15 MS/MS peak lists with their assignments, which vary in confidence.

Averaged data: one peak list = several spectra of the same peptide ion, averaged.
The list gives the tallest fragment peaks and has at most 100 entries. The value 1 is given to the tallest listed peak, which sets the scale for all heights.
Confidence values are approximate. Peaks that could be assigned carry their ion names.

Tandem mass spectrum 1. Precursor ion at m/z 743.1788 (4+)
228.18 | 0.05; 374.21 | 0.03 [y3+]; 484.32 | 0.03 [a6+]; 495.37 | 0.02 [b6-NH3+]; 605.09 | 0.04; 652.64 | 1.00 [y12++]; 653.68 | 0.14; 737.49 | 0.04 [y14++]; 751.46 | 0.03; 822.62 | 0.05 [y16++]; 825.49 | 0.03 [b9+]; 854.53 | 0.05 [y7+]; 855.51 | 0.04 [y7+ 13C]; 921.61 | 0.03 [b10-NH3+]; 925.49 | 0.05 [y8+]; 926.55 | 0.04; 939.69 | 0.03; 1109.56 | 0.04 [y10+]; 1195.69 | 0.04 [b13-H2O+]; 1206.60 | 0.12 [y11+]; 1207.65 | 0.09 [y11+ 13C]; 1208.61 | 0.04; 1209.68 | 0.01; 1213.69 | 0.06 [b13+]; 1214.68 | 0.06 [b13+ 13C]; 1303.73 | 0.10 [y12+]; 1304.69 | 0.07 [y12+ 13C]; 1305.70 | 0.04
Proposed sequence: GIGNGISIIIFAGIVAGLPPAIAHTIEQAR (0.90)
Protein's organism: Escherichia coli

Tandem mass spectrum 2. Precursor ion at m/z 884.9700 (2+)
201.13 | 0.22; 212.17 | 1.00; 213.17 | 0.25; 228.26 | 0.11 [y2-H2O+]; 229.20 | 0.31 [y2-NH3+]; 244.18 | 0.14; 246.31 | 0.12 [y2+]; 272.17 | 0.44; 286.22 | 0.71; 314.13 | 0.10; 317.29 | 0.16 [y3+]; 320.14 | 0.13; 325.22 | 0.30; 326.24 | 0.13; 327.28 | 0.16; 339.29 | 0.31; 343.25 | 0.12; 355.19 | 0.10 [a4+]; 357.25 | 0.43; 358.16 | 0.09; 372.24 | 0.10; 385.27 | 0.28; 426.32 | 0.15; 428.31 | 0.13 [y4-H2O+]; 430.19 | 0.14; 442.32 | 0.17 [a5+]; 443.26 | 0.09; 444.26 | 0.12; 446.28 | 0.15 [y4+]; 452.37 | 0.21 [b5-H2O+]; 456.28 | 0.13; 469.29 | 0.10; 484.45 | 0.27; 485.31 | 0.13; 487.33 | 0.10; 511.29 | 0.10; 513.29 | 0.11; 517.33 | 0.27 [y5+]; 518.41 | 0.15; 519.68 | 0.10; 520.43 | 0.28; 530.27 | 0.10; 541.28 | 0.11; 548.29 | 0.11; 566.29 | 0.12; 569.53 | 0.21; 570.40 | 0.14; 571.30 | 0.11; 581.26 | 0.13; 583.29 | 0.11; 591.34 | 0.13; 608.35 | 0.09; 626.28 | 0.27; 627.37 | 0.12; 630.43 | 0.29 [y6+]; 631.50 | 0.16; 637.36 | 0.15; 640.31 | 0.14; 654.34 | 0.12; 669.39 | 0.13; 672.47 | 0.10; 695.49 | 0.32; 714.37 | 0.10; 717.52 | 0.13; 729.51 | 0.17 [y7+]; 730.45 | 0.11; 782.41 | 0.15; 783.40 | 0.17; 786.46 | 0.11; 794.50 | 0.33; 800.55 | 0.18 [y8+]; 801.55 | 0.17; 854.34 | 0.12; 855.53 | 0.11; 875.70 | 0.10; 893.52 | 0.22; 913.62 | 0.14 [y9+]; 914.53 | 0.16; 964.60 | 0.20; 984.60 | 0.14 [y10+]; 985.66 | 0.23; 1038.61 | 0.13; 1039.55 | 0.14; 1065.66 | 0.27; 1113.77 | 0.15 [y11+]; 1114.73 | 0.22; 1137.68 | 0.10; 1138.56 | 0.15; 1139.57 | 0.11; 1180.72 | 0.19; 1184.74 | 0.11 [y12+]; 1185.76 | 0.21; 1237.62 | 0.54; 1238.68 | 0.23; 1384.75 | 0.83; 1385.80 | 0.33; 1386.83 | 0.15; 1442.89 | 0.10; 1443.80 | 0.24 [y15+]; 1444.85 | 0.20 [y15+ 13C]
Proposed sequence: PN(+0.98)LGSN(+0.98)AEALAVIAEAVK (0.99)
Protein's organism: Escherichia coli

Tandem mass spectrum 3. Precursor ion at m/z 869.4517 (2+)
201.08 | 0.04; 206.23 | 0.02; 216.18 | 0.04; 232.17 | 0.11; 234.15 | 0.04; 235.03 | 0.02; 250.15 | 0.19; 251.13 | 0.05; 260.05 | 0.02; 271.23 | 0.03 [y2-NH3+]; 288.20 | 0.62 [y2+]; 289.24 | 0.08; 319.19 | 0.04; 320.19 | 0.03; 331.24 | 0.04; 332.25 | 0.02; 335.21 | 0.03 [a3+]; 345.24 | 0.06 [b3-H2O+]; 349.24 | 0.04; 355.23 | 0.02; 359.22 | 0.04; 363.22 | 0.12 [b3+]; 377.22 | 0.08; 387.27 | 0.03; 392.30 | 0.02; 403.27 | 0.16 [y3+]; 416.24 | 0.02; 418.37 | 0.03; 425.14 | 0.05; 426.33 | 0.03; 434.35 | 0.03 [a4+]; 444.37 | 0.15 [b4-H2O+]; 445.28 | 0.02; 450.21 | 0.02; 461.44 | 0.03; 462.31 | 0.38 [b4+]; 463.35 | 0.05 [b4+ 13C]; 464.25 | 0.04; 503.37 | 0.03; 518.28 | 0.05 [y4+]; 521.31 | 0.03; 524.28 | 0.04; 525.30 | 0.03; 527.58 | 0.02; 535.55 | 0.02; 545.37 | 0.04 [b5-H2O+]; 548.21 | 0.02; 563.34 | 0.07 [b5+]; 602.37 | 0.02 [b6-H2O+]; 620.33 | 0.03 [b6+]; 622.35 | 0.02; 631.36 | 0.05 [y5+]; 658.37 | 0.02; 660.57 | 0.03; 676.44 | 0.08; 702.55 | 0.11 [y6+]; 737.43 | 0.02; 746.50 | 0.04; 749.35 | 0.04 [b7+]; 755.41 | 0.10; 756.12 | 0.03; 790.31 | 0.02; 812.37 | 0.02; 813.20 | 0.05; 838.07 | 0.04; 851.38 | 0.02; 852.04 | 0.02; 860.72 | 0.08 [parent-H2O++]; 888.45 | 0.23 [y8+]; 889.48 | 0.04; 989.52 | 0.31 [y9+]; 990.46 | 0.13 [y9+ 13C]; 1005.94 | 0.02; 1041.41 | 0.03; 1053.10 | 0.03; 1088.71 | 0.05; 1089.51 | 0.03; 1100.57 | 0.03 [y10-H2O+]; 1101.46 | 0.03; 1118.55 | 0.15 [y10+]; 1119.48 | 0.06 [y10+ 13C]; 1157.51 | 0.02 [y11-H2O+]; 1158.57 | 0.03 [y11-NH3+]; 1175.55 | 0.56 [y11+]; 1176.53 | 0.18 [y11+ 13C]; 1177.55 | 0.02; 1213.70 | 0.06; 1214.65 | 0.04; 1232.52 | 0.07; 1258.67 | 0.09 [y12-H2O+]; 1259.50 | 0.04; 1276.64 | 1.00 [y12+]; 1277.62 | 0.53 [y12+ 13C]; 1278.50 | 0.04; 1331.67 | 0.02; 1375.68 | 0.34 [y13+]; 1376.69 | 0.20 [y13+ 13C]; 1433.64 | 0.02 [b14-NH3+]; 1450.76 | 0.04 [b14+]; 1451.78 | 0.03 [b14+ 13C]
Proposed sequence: L(+6.02)DKVTGETGEAIDDLR (0.99)
Protein's organism: Escherichia coli

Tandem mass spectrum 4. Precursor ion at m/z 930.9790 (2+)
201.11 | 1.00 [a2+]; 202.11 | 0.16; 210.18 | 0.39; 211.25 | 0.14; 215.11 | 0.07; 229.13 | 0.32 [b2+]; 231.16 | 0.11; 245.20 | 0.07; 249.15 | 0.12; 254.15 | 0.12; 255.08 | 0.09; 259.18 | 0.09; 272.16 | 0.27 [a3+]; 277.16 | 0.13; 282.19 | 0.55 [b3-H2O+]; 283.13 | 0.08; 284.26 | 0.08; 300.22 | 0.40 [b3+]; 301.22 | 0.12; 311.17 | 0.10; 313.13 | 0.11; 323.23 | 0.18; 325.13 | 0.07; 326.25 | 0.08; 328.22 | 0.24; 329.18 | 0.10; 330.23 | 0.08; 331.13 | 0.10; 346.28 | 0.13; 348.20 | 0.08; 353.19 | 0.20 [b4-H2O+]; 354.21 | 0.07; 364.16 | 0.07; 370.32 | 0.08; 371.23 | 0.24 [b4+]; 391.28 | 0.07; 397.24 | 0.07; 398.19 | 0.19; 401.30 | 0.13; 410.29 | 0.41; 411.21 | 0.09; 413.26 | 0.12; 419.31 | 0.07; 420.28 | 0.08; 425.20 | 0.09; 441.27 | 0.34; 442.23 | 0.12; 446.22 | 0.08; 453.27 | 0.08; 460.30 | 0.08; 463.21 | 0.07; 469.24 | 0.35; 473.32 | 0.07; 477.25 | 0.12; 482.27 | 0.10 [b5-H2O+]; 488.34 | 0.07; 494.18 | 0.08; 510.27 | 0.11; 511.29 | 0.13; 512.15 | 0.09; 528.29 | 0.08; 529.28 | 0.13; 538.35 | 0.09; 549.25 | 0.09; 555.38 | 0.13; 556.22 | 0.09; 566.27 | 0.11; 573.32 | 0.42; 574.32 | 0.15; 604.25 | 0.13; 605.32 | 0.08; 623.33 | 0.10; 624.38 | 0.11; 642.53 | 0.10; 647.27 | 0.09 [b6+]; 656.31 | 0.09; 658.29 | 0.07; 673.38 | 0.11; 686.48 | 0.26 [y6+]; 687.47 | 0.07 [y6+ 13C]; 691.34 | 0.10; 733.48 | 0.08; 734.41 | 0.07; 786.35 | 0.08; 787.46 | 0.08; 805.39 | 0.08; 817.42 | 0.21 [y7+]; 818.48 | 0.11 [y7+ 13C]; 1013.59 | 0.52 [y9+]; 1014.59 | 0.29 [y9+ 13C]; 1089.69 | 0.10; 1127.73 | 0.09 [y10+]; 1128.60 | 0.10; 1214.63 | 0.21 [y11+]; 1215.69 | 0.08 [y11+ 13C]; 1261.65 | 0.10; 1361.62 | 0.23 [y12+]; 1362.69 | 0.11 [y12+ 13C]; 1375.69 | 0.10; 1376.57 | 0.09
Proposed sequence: EVAAEFSNPVML(+6.02)YSIGK (0.99)
Protein's organism: Escherichia coli

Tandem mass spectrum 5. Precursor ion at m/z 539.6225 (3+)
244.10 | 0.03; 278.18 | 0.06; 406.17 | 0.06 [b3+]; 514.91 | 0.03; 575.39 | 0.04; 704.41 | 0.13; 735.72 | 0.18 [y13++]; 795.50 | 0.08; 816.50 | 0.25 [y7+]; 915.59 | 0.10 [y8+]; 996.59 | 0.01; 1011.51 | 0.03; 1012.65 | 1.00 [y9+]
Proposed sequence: FEEAKPVLEDQLAK (0.90)
Protein's organism: Escherichia coli

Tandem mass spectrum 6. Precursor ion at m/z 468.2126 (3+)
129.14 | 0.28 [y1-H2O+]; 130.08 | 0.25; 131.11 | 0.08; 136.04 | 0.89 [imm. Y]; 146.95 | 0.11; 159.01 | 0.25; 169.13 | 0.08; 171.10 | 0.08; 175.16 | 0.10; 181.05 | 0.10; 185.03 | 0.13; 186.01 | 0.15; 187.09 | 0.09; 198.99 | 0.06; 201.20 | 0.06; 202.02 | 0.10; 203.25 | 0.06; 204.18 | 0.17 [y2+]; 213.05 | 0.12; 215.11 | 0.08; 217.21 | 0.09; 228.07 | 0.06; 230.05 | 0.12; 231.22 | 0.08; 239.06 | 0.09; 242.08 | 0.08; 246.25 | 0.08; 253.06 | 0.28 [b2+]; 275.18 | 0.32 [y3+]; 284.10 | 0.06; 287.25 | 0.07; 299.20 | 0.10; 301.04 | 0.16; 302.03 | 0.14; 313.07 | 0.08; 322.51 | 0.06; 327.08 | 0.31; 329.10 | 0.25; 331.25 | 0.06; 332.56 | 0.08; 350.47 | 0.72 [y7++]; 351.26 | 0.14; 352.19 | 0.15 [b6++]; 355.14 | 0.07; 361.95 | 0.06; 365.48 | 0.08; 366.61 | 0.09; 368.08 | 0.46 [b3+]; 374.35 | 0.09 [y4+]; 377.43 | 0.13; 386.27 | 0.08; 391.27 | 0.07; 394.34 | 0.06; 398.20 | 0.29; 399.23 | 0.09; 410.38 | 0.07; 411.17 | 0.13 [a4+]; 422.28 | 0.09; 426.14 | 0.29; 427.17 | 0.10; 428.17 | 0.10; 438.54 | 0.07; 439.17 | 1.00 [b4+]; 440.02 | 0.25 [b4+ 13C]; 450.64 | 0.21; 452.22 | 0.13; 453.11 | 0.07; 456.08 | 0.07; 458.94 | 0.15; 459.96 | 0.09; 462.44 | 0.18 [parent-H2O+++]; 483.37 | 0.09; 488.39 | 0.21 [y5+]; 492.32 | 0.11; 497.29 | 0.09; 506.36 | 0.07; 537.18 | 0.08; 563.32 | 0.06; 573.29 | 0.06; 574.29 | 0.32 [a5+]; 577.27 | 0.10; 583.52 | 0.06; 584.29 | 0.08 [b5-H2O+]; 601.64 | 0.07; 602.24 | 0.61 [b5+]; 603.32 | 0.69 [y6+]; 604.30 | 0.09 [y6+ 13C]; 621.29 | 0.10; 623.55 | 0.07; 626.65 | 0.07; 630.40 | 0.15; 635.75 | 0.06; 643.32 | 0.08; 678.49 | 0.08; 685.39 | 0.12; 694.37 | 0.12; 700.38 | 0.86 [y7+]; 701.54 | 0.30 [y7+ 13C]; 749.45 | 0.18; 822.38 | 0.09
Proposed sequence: HDDAYTPDNVAGK (0.99)
Protein's organism: Escherichia coli

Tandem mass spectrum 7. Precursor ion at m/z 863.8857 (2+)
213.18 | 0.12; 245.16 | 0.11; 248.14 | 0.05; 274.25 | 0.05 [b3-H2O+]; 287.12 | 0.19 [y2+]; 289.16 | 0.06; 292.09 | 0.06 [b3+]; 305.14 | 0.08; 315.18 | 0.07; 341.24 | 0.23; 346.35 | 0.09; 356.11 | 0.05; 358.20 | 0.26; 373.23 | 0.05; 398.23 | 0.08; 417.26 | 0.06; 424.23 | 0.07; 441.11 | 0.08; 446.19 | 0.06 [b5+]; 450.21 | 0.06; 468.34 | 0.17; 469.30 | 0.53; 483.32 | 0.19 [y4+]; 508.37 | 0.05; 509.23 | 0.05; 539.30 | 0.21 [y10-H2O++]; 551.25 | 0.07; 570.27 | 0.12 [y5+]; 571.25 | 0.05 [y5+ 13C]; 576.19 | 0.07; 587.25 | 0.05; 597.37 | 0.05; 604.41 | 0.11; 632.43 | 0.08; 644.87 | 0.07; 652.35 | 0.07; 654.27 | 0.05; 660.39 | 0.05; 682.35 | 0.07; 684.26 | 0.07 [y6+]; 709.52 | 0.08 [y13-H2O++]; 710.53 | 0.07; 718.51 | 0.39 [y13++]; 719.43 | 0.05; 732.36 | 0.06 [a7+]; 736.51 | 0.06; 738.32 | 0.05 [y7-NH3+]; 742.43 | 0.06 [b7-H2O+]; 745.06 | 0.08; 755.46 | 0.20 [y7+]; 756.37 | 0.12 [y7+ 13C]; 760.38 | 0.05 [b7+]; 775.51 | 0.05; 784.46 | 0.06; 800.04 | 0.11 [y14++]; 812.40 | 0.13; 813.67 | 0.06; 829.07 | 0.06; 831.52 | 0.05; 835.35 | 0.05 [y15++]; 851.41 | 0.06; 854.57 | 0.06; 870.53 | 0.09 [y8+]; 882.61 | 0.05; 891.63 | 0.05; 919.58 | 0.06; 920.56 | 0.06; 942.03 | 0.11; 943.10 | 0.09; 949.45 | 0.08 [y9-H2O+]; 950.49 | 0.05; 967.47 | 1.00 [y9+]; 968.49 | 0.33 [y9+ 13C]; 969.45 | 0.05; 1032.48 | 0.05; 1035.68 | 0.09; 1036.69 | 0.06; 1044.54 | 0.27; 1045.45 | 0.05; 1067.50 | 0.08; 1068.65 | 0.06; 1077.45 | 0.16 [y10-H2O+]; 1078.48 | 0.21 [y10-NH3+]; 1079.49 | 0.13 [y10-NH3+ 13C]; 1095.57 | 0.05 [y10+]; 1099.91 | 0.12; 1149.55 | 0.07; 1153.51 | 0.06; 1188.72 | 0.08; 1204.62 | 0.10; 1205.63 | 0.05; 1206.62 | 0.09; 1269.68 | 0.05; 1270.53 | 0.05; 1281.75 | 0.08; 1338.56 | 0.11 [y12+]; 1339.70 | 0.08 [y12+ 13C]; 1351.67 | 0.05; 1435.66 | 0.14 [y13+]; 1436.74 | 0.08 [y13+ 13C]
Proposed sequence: GAYPGWQPDANSPVMH (0.99)
Protein's organism: Escherichia coli

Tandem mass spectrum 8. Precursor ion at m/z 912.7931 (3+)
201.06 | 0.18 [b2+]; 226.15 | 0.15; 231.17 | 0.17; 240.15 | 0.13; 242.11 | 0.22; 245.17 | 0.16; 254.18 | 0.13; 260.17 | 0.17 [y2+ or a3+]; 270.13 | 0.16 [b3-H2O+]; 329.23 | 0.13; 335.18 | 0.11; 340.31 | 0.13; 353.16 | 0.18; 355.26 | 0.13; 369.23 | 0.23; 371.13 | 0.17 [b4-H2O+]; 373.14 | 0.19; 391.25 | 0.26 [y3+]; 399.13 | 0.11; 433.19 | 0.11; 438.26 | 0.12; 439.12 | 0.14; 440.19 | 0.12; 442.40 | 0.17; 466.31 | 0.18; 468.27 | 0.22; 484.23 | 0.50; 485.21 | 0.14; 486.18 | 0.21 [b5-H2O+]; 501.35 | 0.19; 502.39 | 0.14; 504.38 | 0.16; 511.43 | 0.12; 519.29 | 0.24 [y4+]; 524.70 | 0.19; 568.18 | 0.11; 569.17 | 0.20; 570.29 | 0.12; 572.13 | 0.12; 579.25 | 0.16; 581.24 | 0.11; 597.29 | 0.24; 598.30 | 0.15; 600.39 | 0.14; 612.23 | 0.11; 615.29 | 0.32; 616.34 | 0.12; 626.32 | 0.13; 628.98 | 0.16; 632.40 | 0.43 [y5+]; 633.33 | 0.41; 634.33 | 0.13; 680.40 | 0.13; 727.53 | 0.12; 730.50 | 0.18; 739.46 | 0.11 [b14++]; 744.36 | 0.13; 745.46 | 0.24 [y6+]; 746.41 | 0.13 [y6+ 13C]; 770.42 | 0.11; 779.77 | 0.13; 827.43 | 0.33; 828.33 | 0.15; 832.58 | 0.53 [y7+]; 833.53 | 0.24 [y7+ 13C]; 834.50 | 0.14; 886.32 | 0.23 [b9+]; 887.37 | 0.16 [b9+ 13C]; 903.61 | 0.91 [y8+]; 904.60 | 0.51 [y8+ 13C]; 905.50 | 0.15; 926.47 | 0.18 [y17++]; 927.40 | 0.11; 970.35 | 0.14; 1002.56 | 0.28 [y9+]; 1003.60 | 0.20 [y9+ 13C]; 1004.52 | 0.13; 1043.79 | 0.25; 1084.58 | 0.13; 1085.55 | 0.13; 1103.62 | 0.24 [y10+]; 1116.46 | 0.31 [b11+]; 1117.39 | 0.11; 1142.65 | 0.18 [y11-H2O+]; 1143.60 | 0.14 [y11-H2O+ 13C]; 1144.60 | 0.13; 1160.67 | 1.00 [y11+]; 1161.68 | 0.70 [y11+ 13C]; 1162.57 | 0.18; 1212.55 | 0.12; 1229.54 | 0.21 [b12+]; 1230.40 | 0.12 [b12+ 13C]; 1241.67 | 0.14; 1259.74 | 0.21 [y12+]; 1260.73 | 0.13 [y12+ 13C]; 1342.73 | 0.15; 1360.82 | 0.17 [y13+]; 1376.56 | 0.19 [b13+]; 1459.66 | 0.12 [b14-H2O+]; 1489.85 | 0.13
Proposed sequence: EASTDEPGVN(+0.98)DLFTVGTVASILQMLK (0.99)
Protein's organism: Escherichia coli

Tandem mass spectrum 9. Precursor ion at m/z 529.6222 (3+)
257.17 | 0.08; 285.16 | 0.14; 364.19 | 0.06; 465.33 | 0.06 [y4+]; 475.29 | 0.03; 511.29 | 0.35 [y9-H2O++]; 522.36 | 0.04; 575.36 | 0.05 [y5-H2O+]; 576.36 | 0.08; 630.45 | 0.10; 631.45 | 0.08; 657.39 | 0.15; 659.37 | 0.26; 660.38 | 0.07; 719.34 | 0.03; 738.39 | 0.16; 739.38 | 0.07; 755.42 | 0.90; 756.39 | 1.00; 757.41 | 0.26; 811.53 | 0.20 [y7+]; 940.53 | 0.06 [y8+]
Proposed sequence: LTGFEVEFAQQL(+6.02)AK (0.60)

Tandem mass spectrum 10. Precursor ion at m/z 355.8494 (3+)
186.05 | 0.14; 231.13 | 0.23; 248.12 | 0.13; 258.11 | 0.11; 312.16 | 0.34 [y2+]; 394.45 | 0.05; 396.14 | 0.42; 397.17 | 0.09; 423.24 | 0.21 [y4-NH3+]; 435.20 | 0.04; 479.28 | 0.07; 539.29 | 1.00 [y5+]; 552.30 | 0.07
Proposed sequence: GGQFHVGAHR (0.60)

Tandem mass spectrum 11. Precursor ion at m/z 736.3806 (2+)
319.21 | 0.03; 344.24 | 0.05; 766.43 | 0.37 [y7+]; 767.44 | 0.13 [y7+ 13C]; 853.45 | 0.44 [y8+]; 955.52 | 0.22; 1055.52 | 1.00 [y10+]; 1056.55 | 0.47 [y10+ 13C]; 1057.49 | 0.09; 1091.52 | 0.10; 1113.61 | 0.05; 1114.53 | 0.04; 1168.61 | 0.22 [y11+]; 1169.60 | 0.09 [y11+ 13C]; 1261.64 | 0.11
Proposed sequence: GVFITTSGFTSQAR (0.90)
Protein's organism: Escherichia coli

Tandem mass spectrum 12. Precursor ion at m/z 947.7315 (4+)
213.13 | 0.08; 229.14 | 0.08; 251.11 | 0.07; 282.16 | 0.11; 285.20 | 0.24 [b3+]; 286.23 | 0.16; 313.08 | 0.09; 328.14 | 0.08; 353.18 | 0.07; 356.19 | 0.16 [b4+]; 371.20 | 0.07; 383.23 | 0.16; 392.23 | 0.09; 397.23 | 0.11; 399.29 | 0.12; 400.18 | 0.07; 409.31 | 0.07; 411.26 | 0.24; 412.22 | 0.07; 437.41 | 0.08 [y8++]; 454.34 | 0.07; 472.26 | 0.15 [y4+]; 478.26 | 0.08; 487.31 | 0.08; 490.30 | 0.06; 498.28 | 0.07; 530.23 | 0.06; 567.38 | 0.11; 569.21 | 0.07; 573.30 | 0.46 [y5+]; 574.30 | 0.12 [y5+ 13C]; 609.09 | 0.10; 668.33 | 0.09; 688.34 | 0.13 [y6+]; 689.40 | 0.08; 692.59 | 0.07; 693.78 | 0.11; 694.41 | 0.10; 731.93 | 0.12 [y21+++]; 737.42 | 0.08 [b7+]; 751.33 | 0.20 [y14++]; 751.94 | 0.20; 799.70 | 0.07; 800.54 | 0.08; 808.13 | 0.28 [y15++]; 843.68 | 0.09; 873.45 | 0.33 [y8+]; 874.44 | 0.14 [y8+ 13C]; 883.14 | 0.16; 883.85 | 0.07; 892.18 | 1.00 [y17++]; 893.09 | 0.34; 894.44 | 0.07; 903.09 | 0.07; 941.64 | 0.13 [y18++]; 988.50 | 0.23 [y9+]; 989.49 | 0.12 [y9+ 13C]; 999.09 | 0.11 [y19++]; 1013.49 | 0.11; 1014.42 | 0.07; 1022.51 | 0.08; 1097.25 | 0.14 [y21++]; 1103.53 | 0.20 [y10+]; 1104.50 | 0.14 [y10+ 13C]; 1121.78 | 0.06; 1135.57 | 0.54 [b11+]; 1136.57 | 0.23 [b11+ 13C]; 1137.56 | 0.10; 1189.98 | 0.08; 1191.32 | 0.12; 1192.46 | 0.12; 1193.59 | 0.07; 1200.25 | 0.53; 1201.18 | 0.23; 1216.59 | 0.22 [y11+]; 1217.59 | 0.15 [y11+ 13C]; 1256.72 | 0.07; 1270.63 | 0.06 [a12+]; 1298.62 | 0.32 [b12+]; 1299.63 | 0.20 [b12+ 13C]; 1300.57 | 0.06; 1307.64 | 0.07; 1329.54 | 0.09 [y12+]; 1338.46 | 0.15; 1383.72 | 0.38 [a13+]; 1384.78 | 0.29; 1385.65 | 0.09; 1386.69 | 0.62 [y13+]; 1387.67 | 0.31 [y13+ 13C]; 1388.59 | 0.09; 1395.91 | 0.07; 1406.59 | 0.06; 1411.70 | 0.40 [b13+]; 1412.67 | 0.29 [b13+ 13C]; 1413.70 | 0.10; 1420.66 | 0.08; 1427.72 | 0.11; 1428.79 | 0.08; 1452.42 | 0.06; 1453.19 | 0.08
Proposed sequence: GVQAM(+15.99)L(+6.02)DAVIDYLPSPVDVPAIN(+0.98)GILDDGKDTPAER (0.99)
Protein's organism: Escherichia coli

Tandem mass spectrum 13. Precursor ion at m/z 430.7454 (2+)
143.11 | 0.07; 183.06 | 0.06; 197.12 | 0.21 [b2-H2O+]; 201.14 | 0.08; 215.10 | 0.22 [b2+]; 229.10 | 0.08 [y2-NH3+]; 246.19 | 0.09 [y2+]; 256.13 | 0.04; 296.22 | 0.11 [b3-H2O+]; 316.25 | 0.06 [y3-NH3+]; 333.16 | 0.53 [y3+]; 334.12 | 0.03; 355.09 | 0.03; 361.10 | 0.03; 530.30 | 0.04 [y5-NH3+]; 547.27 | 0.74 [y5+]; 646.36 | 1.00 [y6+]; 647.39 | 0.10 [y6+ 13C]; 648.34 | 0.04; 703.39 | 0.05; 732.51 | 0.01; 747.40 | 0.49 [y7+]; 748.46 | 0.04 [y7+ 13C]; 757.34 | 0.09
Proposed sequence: LTVVDSAR (0.99)

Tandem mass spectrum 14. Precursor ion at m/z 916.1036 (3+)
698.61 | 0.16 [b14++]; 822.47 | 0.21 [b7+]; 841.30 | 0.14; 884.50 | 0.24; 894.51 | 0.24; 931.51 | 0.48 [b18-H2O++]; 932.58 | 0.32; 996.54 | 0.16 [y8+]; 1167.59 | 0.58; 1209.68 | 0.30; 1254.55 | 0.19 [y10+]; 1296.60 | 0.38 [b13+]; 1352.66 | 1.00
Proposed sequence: NATHLVWATGGGMVPEEEMNQYLAK (0.60)

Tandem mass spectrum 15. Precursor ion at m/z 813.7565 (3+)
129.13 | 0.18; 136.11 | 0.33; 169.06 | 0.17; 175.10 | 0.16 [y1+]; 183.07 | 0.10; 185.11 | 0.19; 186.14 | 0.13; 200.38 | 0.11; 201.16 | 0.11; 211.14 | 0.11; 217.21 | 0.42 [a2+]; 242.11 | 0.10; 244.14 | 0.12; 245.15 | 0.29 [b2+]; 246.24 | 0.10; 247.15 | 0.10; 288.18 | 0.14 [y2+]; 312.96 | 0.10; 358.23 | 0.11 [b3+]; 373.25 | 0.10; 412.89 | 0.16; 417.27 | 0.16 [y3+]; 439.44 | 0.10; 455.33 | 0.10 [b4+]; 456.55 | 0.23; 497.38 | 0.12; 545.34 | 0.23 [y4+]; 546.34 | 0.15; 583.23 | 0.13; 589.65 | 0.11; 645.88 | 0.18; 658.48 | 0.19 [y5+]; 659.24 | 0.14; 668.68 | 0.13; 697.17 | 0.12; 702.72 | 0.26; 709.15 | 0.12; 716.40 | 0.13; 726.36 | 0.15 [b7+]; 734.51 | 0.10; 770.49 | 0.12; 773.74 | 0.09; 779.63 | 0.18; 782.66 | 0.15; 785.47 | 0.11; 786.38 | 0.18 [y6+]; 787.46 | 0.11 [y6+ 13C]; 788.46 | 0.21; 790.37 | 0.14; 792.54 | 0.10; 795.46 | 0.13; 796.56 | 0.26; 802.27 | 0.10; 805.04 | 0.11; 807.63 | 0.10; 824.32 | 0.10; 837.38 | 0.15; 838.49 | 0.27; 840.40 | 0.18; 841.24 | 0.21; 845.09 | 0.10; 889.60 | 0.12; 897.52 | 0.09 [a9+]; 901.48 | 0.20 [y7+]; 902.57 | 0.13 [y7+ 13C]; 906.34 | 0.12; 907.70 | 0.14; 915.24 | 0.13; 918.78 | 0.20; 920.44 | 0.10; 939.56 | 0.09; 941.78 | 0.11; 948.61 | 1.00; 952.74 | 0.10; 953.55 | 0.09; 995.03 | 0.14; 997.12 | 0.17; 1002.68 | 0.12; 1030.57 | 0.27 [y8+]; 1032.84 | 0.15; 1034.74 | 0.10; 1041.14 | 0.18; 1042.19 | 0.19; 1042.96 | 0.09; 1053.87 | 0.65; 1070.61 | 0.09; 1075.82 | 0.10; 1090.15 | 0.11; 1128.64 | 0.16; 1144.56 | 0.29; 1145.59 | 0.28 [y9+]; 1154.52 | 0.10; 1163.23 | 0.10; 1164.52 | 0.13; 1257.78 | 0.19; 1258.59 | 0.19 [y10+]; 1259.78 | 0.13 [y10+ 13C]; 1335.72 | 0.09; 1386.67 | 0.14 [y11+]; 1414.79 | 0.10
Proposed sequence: LMIPSLAQAQQLN(+0.98)EDQIQELR (0.99)
Protein's organism: Escherichia coli

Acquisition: Taxonomy: Escherichia coli. Fragmentation = HCD. The fragment scans are low resolution (about ±0.5 m/z).